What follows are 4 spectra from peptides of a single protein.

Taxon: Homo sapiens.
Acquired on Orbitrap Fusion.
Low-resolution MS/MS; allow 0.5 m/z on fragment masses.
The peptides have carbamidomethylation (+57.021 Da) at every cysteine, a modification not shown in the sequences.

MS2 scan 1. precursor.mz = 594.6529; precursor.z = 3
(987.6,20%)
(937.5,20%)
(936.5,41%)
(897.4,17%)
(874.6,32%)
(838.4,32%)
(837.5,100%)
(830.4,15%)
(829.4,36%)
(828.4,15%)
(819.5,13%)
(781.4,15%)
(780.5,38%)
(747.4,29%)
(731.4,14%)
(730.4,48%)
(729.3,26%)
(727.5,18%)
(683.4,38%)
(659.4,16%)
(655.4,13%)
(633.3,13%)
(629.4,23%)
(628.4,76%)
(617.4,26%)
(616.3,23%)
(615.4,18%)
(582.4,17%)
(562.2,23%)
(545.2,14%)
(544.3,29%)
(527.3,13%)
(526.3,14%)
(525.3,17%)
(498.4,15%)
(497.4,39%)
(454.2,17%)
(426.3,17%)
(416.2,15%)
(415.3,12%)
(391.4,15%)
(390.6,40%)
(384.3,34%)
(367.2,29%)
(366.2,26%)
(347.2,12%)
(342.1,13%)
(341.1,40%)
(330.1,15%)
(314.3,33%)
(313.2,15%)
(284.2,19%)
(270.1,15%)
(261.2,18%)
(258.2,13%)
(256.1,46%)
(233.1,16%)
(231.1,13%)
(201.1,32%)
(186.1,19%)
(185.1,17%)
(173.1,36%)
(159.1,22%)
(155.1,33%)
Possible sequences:
#1 QFASQANVVGPWIQTK(+8) (99%)
Peak assignments: 155.1 [y1], 256.1 [y2], 384.3 [y3], 497.4 [y4], 683.4 [y5], 780.5 [y6], 837.5 [y7], 936.5 [y8], 347.2 [b3], 562.2 [b5], 633.3 [b6], 747.4 [b7], 366.2 [y3-H2O], 367.2 [y3-NH3], 819.5 [y7-H2O], 330.1 [b3-NH3], 416.2 [b4-H2O], 544.3 [b5-H2O], 729.3 [b7-H2O], 828.4 [b8-H2O], 159.1 [W immonium], 498.4 [y4 M+1], 781.4 [y6 M+1], 838.4 [y7 M+1], 937.5 [y8 M+1]

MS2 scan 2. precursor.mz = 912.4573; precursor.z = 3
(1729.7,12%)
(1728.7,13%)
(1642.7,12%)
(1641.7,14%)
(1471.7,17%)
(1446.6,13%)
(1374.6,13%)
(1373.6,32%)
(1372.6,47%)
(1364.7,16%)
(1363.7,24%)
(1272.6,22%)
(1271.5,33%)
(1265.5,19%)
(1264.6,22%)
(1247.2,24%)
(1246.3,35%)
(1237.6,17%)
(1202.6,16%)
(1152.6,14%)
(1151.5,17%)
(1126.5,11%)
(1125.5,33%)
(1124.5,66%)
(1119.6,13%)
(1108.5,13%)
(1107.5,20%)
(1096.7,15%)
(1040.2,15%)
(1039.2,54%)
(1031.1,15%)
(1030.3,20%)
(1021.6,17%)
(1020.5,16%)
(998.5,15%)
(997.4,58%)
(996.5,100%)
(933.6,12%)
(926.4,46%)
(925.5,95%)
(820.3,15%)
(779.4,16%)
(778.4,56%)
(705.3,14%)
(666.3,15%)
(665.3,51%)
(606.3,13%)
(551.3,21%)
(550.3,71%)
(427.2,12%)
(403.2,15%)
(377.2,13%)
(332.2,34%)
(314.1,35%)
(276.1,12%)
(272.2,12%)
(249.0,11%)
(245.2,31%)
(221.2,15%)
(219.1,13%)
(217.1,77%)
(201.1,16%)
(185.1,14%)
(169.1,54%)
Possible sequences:
#1 IMSLVDPNHSGLVTFQAFIDFMSR(+10) (99%)
Peak assignments: 185.1 [y1], 272.2 [y2], 403.2 [y3], 550.3 [y4], 276.1 [y4++], 665.3 [y5], 778.4 [y6], 925.5 [y7], 996.5 [y8], 1124.5 [y9], 1271.5 [y10], 1372.6 [y11], 1471.7 [y12], 1641.7 [y14], 1728.7 [y15], 933.6 [y16++], 1039.2 [y18++], 1096.7 [y19++], 1202.6 [y21++], 1246.3 [y22++], 245.2 [b2], 332.2 [b3], 1151.5 [b11], 1264.6 [b12], 1363.7 [b13], 1107.5 [y9-NH3], 314.1 [b3-H2O], 427.2 [b4-H2O], 217.1 [a2], 551.3 [y4 M+1], 666.3 [y5 M+1], 779.4 [y6 M+1], 926.4 [y7 M+1], 997.4 [y8 M+1], 1108.5 [y9-NH3 M+1], 1125.5 [y9 M+1], 1152.6 [b11 M+1], 1265.5 [b12 M+1], 1272.6 [y10 M+1], 1364.7 [b13 M+1], 1373.6 [y11 M+1], 1642.7 [y14 M+1], 1729.7 [y15 M+1]

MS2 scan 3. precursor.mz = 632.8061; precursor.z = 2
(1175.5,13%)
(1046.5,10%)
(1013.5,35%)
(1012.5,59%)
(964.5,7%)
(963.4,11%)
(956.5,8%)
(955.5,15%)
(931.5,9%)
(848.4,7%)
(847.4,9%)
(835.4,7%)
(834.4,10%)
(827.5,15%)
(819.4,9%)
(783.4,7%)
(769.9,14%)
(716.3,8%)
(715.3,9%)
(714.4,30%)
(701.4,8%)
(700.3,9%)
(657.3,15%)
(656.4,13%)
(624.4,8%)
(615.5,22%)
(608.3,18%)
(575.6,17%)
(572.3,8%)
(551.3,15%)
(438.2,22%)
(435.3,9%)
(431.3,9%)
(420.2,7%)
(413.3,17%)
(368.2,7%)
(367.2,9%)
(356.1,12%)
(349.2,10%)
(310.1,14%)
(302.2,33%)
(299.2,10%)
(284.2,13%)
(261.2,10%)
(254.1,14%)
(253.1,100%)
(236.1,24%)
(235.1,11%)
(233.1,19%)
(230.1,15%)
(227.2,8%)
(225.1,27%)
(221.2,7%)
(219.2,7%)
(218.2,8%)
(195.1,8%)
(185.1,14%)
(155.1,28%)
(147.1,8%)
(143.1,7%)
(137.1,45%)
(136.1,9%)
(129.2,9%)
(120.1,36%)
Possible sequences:
#1 DHGGALGPEEFK(+8) (99%)
Peak assignments: 155.1 [y1], 302.2 [y2], 431.3 [y3], 657.3 [y5], 714.4 [y6], 827.5 [y7], 955.5 [y9], 1012.5 [y10], 575.6 [y11++], 253.1 [b2], 310.1 [b3], 367.2 [b4], 438.2 [b5], 551.3 [b6], 608.3 [b7], 834.4 [b9], 963.4 [b10], 137.1 [y1-H2O], 284.2 [y2-H2O], 413.3 [y3-H2O], 235.1 [b2-H2O], 349.2 [b4-H2O], 420.2 [b5-H2O], 225.1 [a2], 120.1 [F immonium], 715.3 [y6 M+1], 835.4 [b9 M+1], 956.5 [y9 M+1], 964.5 [b10 M+1], 1013.5 [y10 M+1]

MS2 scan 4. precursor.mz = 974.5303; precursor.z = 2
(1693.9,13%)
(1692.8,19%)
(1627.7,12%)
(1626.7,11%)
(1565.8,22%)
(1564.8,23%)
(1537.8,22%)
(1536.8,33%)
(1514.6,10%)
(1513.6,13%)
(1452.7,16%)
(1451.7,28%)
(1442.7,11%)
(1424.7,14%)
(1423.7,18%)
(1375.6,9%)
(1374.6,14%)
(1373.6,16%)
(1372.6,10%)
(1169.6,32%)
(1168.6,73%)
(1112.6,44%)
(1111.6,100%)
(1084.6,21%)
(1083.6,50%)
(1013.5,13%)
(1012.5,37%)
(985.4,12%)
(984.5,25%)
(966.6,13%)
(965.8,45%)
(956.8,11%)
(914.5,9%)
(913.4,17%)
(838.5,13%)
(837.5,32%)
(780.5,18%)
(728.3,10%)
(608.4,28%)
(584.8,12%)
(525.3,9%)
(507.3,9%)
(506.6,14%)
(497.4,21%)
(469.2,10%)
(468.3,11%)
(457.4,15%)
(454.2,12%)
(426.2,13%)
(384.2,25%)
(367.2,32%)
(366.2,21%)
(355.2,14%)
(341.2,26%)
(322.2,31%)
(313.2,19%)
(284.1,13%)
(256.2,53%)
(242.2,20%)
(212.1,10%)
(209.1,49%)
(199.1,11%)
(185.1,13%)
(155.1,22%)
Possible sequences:
#1 R(+10)QFASQANVVGPWIQTK(+8) (99%)
Peak assignments: 155.1 [y1], 256.2 [y2], 384.2 [y3], 497.4 [y4], 780.5 [y6], 837.5 [y7], 728.3 [b6], 913.4 [b8], 457.4 [b8++], 1012.5 [b9], 1111.6 [b10], 1168.6 [b11], 584.8 [b11++], 1451.7 [b13], 1564.8 [b14], 1692.8 [b15], 366.2 [y3-H2O], 367.2 [y3-NH3], 984.5 [a9], 1083.6 [a10], 1423.7 [a13], 1536.8 [a14], 965.8 [p-H2O++], 838.5 [y7 M+1], 914.5 [b8 M+1], 1013.5 [b9 M+1], 1112.6 [b10 M+1], 1169.6 [b11 M+1], 1452.7 [b13 M+1], 1565.8 [b14 M+1], 1693.9 [b15 M+1]

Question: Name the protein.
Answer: Alpha-actinin-4 (ACTN4, O43707).

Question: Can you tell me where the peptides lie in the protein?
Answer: RQFASQANVVGPWIQTK (652-668), QFASQANVVGPWIQTK (653-668), DHGGALGPEEFK (780-791), IMSLVDPNHSGLVTFQAFIDFMSR (814-837).

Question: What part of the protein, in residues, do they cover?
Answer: 6%, that is 53 of 911 residues.